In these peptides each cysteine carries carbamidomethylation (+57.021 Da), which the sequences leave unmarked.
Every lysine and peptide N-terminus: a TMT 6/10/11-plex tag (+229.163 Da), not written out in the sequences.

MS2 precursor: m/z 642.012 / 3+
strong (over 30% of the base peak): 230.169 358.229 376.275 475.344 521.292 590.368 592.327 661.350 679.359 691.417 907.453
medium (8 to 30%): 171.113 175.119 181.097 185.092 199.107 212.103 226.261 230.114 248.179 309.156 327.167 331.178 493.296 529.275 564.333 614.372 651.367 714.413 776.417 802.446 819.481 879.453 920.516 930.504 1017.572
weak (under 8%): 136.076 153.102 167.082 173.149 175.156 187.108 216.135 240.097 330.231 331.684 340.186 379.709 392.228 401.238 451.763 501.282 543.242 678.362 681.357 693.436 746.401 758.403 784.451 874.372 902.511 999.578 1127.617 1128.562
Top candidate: QYASPMPTQTDVK
Reliability: 0.99
Formula: C79[13C]8H140N18[15N]2O26S
Calculated monoisotopic mass: 1923.0177 Da
Backbone bonds with an ion: 12 of 12
Protein: EH domain-binding protein 1 (EHBP1, Q8NDI1)
Fragment assignments: y1+ = 376.275; b4+ = 679.359; b4-H2O+ = 661.350; y2+ = 475.344; tag ion = 230.169; b6+ = 907.453; b3+ = 592.327; y4+ = 691.417; y3+ = 590.368; b2+ = 521.292; b1+ = 358.229; a6+ = 879.453; internal PT-CO = 171.113; internal PT = 199.107; y5+ = 819.481; internal SP = 185.092; y5-NH3+ = 802.446; internal PTQ-H2O = 309.156; y7+ = 1017.572; a2+ = 493.296; internal PTQ = 327.167; internal PT-H2O = 181.097; internal TQ = 230.114; a3+ = 564.333; a4+ = 651.367; b5+ = 776.417; internal TQ-H2O = 212.103; y6+ = 920.516; b5-H2O+ = 758.403; y5-H2O++ = 401.238; internal PTQTD = 543.242; a1+ = 330.231; y6-H2O+ = 902.511; internal SP-H2O = 167.082; y6-H2O++ = 451.763; immonium Y = 136.076

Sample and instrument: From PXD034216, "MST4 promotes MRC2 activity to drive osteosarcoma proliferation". Source species: Homo sapiens. Conditions of this sample: strain: SaOS-2; material: osteosarcoma cells; tmt mix: MST4 overexpression and empty vector control, three replicates each. The protease here was trypsin. The spectra come from Orbitrap Fusion, and fragmentation was by HCD.